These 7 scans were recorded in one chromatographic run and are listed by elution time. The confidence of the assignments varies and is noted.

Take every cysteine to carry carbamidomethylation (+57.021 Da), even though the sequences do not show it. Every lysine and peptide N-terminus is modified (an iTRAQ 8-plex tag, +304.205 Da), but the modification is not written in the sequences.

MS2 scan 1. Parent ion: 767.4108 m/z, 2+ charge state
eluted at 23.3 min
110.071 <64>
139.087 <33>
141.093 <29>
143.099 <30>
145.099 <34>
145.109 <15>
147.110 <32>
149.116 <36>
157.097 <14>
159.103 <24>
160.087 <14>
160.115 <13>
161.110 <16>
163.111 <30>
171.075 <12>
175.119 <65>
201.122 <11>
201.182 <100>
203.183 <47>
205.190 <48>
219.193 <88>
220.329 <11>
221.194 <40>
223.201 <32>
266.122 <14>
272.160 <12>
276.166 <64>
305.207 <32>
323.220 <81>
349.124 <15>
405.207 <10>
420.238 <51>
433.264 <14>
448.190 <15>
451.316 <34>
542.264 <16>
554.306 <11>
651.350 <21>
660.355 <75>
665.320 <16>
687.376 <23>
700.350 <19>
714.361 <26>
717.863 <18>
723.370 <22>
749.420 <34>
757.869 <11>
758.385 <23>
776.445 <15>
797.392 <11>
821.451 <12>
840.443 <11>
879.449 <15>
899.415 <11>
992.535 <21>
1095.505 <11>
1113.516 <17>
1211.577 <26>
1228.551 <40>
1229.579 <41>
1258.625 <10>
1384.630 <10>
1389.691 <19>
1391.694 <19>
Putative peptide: VDSCLLHETR
P(correct): 85%
Next best: none
Chemical formula: C57[13C]7H108N19[15N]O21S; Precursor mass error: +9.6 ppm; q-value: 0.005; Measured neutral mass: 1532.807 Da; Order not fixed by the main ion series: V1-L5
What each peak is:
immonium H: 110.071
y1: 175.119
y2: 276.166
y3: 405.207
y4: 542.264
p-H2O^2: 758.385
b5: 879.449
b6: 992.535
b8: 1258.625

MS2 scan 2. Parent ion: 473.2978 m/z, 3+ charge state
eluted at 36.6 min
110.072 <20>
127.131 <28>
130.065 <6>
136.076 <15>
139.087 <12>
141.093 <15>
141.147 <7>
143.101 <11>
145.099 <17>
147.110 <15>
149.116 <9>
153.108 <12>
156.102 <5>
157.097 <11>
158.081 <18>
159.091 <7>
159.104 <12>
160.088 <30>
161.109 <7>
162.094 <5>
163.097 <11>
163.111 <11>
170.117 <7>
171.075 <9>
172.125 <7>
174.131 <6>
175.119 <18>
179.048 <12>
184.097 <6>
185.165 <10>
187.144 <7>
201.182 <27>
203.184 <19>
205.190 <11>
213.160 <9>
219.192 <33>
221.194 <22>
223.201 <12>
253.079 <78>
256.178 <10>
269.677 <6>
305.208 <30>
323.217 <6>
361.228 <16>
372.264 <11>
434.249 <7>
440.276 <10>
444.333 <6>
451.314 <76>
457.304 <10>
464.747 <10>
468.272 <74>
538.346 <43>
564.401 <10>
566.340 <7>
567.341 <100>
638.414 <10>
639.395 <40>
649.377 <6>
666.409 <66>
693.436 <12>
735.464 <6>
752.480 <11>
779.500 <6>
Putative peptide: YVVLTSK
P(correct): 98%
Next best: none
Chemical formula: C52[13C]14H112N14[15N]2O17; Precursor mass error: -6.1 ppm; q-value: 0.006; Measured neutral mass: 1416.872 Da; Order not fixed by the main ion series: none
What each peak is:
immonium Y: 136.076
y2^2: 269.677
cleaved tag: 305.208
a1: 440.276
y1: 451.314
b1: 468.272
y2: 538.346
b2: 567.341
a3: 638.414
y3: 639.395
b3: 666.409
y4: 752.480
b4: 779.500

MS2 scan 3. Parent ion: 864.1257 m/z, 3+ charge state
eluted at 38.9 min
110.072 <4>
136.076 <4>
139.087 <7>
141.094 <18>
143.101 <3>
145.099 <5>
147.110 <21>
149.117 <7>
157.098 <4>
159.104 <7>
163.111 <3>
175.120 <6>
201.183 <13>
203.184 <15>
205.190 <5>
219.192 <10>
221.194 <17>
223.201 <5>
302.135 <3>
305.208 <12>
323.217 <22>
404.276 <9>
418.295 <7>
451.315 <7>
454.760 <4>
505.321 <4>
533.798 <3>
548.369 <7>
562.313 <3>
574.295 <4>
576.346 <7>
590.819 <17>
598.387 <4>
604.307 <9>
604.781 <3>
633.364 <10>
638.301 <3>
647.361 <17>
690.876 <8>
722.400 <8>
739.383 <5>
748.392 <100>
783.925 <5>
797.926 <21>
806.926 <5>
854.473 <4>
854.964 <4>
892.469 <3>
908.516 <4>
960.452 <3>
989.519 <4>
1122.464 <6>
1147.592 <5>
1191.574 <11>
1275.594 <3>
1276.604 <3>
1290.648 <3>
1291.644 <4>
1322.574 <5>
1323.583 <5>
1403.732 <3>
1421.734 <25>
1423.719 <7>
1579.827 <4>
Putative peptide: IKGEDYEPCEYFK
P(correct): 90%
Next best: none
Chemical formula: C97[13C]21H180N25[15N]3O34S; Precursor mass error: -0.0 ppm; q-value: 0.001; Measured neutral mass: 2589.355 Da; Order not fixed by the main ion series: K2-D5, P8-Y11
What each peak is:
immonium Y: 136.076
b1: 418.295
y1: 451.315
y6^2: 574.295
b5^2: 576.346
y2: 598.387
b7^2: 722.400
y6: 1147.592
y7: 1276.604

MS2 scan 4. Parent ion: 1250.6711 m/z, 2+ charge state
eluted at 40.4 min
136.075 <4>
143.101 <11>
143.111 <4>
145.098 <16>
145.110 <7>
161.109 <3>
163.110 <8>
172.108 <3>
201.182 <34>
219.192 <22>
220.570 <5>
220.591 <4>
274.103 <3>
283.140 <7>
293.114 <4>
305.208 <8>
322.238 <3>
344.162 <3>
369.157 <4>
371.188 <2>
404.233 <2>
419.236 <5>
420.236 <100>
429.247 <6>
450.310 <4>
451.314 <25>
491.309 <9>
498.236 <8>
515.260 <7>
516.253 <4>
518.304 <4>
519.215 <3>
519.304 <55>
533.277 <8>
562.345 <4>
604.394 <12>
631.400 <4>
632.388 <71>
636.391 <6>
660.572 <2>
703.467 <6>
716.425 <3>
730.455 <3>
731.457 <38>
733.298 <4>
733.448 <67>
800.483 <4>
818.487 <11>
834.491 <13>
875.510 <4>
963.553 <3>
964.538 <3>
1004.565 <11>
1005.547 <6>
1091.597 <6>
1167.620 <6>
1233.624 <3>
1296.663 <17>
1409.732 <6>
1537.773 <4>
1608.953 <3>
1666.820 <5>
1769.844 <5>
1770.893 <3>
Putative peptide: DVLVSGEYEIQETPGQK
P(correct): 99%
Next best: none
Chemical formula: C96[13C]14H178N26[15N]2O37; Precursor mass error: -1.7 ppm; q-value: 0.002; Taxon: Penaeus vannamei; Measured neutral mass: 2499.328 Da; Order not fixed by the main ion series: G15-Q16
What each peak is:
immonium Y: 136.075
internal SGE: 274.103
internal PGQ: 283.140
internal EY: 293.114
cleaved tag: 305.208
internal EIQ: 371.188
b1: 420.236
y1: 451.314
a2: 491.309
b2: 519.304
y2-NH3: 562.345
a3: 604.394
b3: 632.388
y3: 636.391
y4-NH3: 716.425
b4: 731.457
y4: 733.448
b5-H2O: 800.483
b5: 818.487
y5: 834.491
b6: 875.510
y6: 963.553
b7: 1004.565
y7: 1091.597
b8: 1167.620
b9: 1296.663
b10: 1409.732
b11: 1537.773
b12: 1666.820
y13: 1769.844

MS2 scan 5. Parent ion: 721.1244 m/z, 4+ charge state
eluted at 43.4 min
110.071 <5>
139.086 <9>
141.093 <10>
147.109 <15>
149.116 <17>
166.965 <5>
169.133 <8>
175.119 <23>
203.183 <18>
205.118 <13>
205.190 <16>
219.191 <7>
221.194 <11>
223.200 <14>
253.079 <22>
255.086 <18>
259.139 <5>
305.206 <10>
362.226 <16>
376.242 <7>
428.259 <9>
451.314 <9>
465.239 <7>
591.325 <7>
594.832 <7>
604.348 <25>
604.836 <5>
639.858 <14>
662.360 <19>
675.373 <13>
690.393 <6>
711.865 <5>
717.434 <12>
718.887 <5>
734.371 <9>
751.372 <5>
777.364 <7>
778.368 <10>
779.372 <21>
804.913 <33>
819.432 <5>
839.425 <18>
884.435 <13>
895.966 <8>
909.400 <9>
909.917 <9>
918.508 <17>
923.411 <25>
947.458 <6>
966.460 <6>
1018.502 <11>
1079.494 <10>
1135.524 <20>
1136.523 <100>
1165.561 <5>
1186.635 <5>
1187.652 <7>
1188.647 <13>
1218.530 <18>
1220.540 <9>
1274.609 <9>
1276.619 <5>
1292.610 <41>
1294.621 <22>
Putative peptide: CPDNEKDWNPVVEVYPVGR
P(correct): 90%
Next best: none
Chemical formula: C114[13C]14H197N33[15N]2O38S; Precursor mass error: -0.2 ppm; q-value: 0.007; Measured neutral mass: 2880.468 Da; Order not fixed by the main ion series: P2-D7, W8-N9, P10-V11, P16-G18
What each peak is:
y1: 175.119
y4: 428.259
b1: 465.239
y5: 591.325
y6: 690.393
b7^2: 734.371
y7: 819.432
b9^2: 884.435
y8: 918.508

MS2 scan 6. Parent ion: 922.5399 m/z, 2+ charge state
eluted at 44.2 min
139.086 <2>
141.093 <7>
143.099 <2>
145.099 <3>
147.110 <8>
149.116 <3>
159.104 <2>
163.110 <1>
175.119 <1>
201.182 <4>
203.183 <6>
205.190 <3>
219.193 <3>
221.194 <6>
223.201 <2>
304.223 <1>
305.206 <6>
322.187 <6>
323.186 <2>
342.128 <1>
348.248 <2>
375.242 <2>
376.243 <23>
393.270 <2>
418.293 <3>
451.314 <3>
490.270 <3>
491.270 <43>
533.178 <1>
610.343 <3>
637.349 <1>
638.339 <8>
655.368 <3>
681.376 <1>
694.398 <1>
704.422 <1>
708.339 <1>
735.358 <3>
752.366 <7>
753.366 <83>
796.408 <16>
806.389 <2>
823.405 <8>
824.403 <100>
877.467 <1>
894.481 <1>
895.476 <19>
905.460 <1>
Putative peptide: LSAQYALDNLK
P(correct): 60%
Next best: none
Measured neutral mass: 1843.065 Da
What each peak is:
b1: 418.293
y1: 451.314
b4: 704.422

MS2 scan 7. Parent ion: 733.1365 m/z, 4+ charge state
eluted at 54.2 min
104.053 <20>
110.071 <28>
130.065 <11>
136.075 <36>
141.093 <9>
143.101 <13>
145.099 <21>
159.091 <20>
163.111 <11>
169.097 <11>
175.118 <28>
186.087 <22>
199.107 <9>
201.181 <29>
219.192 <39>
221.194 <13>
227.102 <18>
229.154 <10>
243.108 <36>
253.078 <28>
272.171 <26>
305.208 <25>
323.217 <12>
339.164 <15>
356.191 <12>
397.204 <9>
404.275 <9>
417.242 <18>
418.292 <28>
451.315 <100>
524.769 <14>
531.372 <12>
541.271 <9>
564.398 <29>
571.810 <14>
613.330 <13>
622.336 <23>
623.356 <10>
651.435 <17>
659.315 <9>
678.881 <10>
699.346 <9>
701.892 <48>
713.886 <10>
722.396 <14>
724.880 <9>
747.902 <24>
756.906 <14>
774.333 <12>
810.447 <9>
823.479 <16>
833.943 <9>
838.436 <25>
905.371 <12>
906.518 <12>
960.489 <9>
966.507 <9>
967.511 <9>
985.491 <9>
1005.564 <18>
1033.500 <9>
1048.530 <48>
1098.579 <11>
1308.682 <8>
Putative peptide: EMDLLVHTLSSYPEMNNSIK
P(correct): 90%
Next best: none
Chemical formula: C114[13C]14H209N31[15N]2O40S2; Precursor mass error: -0.6 ppm; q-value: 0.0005; Taxon: Penaeus vannamei; Measured neutral mass: 2928.517 Da; Order not fixed by the main ion series: E1-V6, S11-E14, M15-N17
What each peak is:
immonium M: 104.053
immonium H: 110.071
immonium Y: 136.075
y1: 451.315
y2: 564.398
b7^2: 571.810
b8-H2O^2: 613.330
b8^2: 622.336
y3: 651.435
b9^2: 678.881
b10^2: 722.396
b11-H2O^2: 756.906
b12-H2O^2: 838.436
b14^2: 960.489
b6: 1005.564

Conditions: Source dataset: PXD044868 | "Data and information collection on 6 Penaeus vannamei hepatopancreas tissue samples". Taxonomy: Penaeus vannamei. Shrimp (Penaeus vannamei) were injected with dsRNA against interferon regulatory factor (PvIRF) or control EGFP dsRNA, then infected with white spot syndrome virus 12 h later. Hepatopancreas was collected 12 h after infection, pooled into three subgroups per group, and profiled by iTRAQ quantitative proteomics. Conditions of this sample: material: hepatopancreas; treatment: white spot syndrome virus infection; time: 12 h post infection. The proteins underwent trypsin digestion. The spectra were recorded on Q Exactive HF.